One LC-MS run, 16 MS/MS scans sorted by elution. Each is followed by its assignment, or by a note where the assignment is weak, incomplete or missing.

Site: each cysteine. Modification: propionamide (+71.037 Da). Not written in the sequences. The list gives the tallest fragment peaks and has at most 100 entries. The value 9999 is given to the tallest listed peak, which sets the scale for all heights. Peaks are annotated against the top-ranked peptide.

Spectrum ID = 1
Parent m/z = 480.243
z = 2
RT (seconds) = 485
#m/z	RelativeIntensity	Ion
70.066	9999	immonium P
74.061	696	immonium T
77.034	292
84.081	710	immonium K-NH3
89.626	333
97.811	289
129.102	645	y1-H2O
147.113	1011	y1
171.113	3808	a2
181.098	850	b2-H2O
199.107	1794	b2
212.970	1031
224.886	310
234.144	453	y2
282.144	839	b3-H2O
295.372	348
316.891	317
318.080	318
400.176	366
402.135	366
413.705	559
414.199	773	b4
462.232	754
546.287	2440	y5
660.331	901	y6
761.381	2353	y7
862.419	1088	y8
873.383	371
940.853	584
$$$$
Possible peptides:
#1 PTTNPNTSK (prob. 0.90)
Theoretical neutral mass: 958.4720 Da
Measured neutral mass: 958.471 Da

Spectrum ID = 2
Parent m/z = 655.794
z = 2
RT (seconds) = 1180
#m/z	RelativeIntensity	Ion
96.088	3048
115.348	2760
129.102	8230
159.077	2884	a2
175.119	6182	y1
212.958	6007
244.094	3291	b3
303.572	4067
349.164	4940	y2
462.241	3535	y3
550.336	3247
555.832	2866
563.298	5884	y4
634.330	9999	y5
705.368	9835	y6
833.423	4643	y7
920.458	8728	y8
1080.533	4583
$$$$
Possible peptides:
#1 GEGM(ox)SQAATICR (prob. 0.99)
Theoretical neutral mass: 1309.5755 Da
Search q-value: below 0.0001
Measured neutral mass: 1309.573 Da

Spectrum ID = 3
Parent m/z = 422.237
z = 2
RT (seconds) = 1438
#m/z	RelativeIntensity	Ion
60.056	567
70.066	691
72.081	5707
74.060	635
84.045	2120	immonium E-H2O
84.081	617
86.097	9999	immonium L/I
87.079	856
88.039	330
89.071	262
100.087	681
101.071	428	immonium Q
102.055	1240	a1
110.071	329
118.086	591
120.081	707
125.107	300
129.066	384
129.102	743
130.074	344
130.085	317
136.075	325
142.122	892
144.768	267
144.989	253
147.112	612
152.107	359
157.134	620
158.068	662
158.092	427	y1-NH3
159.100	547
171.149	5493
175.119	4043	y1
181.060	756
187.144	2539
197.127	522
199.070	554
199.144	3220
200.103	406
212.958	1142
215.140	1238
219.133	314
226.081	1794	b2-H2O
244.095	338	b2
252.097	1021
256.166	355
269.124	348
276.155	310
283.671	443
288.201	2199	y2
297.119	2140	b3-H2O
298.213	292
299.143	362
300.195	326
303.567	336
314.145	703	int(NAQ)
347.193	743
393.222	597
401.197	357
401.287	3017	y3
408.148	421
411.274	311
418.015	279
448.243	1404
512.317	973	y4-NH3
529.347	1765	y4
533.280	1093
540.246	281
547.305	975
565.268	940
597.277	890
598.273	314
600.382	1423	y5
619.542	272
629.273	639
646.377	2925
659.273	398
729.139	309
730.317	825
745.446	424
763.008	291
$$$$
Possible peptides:
#1 ENAQLIR (prob. 0.85)
#2 other (prob. 0.15)
Theoretical neutral mass: 842.4610 Da
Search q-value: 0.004
Measured neutral mass: 842.459 Da
Another precursor seems to contribute: VVVVTAEK/2 at m/z 422.76, with y1 147.112, b2 199.144, y2 276.155, b3 298.213, y3 347.193, y4 448.243, y5 547.305, y6 646.377, y7 745.446

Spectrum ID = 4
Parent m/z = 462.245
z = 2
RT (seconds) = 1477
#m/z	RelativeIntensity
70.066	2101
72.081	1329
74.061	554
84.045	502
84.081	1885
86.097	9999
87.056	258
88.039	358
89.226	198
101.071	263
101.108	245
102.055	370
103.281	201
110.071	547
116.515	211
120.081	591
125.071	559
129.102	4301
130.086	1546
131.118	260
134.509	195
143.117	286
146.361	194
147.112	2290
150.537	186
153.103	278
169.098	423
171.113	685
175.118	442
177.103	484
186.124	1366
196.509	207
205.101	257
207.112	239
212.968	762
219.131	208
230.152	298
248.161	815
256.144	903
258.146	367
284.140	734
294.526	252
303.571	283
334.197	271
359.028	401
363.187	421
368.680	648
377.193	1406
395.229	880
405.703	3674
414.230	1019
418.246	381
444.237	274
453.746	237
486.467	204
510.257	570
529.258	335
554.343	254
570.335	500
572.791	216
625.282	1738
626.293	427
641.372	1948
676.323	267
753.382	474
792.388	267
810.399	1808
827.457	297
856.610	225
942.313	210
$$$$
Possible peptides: none found
Measured neutral mass: 922.475 Da

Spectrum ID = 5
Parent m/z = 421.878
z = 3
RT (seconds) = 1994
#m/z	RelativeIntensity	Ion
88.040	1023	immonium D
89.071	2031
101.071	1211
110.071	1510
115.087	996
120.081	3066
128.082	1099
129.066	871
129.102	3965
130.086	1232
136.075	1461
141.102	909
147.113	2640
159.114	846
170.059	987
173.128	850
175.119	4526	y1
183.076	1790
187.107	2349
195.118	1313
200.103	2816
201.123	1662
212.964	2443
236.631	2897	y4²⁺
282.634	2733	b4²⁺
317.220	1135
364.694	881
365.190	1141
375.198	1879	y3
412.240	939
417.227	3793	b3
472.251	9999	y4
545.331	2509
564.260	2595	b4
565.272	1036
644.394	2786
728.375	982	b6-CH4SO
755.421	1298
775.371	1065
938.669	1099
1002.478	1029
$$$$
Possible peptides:
#1 RM(ox)LM(ox)LDPAER (prob. 0.65)
#2 other (prob. 0.35)
Measured neutral mass: 1262.612 Da

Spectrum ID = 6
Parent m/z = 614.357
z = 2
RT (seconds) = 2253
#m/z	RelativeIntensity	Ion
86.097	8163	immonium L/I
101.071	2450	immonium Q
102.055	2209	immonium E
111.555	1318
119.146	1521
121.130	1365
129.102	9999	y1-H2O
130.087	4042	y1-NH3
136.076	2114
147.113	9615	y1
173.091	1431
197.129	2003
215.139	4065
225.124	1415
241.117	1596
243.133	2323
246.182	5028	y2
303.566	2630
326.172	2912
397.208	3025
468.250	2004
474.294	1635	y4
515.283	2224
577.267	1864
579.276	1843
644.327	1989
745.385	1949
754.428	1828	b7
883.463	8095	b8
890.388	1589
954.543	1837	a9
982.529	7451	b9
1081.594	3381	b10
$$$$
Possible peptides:
#1 RLQGIGEEVVK (prob. 0.90)
Theoretical neutral mass: 1226.6983 Da
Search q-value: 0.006
Measured neutral mass: 1226.699 Da

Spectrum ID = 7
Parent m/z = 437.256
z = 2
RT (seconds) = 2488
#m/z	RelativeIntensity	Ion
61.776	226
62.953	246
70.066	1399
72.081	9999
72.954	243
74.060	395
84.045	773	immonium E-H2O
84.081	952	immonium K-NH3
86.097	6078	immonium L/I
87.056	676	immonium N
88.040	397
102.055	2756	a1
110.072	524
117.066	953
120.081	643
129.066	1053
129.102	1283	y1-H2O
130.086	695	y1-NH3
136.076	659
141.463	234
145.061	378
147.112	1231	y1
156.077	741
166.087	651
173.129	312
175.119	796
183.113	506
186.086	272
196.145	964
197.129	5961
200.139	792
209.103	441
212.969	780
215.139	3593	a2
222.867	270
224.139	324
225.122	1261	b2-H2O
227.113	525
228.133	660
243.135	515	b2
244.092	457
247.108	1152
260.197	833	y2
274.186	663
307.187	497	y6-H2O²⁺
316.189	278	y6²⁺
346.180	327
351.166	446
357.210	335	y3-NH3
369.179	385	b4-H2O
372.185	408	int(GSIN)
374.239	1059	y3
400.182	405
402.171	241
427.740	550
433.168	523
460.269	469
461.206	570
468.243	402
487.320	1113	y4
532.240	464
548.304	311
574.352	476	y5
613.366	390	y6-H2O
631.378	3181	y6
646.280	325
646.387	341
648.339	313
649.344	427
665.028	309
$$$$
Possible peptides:
#1 EIGSINLK (prob. 0.95)
Theoretical neutral mass: 872.4967 Da
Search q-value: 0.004
Measured neutral mass: 872.497 Da

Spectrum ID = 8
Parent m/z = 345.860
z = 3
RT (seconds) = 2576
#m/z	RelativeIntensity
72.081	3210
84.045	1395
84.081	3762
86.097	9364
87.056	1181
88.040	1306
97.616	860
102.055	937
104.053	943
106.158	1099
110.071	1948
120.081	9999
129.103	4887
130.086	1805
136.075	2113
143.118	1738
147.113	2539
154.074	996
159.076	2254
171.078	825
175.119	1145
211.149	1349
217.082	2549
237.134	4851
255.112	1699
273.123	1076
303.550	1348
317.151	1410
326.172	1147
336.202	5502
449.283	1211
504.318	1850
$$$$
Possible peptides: no reliable match
Measured neutral mass: 1034.558 Da

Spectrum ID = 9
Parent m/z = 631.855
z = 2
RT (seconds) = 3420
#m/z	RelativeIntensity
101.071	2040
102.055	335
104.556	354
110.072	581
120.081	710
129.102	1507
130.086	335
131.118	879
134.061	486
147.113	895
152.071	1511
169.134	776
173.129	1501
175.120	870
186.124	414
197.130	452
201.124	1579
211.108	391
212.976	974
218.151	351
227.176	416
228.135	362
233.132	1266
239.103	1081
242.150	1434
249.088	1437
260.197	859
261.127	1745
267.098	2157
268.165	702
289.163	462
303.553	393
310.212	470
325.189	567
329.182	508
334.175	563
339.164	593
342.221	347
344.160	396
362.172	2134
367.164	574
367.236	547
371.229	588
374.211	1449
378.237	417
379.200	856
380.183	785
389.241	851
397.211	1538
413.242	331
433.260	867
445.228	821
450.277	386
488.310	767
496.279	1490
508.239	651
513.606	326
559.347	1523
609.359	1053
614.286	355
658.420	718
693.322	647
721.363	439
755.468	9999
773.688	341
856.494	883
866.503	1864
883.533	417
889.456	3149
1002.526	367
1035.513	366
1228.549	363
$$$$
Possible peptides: no reliable match
Measured neutral mass: 1261.695 Da

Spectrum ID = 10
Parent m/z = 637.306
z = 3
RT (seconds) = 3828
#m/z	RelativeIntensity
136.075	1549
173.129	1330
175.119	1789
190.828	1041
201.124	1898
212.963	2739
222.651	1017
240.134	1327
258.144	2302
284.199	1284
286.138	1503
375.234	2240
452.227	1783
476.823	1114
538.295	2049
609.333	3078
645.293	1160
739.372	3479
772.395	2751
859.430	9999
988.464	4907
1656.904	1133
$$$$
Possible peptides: no peptide assigned
Measured neutral mass: 1908.896 Da

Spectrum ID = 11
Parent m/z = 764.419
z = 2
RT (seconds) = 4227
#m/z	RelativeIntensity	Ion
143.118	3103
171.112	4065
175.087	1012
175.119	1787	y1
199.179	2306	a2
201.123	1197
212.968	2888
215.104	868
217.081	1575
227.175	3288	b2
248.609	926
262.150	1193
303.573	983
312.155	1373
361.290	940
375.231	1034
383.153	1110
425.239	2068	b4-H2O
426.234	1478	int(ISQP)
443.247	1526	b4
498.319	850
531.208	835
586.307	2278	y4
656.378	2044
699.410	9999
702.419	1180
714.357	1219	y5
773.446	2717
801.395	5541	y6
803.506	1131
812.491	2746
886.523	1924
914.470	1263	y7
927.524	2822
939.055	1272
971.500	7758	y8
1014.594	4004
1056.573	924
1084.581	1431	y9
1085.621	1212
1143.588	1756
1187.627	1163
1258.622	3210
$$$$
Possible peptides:
#1 LLDTIGISQPQWR with an M+1 precursor (prob. 0.90)
Theoretical neutral mass: 1525.8253 Da
Measured neutral mass: 1526.823 Da (M+1 peak)

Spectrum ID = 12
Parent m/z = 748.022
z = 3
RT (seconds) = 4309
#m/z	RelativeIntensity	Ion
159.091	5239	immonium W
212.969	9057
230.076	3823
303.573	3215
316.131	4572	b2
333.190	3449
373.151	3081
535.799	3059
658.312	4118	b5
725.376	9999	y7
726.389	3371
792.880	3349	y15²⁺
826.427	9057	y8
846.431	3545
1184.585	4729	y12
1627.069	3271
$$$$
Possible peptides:
#1 WETQLPECGGMLTGTYGSIK (prob. 0.90)
Theoretical neutral mass: 2241.0446 Da
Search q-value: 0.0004
Measured neutral mass: 2241.044 Da

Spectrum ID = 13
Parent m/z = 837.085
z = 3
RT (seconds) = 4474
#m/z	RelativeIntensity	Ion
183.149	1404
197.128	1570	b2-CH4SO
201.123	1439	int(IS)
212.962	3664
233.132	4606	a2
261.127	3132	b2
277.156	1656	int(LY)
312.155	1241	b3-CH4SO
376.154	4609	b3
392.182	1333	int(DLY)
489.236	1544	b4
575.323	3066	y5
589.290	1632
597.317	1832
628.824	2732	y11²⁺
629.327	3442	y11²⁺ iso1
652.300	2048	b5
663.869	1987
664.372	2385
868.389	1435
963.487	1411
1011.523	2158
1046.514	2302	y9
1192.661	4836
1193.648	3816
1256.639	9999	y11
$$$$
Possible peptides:
#1 M(ox)LDLYSQISSVPIGYNHPALM(ox)K (prob. 0.90)
Theoretical neutral mass: 2508.2393 Da
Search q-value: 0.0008
Measured neutral mass: 2508.233 Da

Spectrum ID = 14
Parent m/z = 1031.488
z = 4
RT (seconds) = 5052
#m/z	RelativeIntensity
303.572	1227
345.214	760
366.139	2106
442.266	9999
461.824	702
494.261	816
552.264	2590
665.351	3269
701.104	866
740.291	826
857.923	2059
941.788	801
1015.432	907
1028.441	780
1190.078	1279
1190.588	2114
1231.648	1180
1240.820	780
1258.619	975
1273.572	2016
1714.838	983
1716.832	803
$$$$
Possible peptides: none found
Measured neutral mass: 4121.923 Da

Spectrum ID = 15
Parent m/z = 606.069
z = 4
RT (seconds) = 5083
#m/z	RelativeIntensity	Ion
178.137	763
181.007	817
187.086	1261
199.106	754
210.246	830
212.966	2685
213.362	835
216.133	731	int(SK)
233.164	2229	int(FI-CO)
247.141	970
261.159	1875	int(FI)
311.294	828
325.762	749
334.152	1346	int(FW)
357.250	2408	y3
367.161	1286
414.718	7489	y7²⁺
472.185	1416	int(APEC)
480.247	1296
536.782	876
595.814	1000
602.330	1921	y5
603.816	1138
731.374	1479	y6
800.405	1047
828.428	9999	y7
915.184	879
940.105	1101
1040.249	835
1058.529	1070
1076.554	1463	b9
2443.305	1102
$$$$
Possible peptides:
#1 ESKKEDLVFIFWAPECAPLK (prob. 0.90)
Theoretical neutral mass: 2420.2450 Da
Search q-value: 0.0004
Measured neutral mass: 2420.247 Da

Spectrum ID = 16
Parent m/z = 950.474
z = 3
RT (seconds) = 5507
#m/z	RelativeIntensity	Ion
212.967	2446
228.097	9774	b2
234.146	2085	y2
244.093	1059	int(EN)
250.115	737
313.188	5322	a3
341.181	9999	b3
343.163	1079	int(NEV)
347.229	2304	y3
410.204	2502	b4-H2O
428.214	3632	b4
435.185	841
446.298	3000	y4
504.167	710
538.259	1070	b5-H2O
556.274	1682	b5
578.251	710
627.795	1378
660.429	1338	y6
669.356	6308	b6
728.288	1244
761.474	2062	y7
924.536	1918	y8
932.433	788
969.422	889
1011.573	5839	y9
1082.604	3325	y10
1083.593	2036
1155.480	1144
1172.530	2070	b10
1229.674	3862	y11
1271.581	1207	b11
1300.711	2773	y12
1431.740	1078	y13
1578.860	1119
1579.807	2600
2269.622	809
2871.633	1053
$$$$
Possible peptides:
#1 (ac)-ANLSQLMENEVFMAFASYTTIVLSK (prob. 0.99)
Theoretical neutral mass: 2848.4027 Da
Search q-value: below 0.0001
Measured neutral mass: 2848.400 Da

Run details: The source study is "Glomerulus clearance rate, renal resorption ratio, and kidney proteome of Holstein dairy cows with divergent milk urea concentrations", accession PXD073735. The sample material stems from Bos taurus. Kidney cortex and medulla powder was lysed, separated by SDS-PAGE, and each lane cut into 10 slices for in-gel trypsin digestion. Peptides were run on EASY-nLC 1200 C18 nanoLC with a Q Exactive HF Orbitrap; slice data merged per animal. Digestion: trypsin. Mass spectrometer used: Q Exactive HF.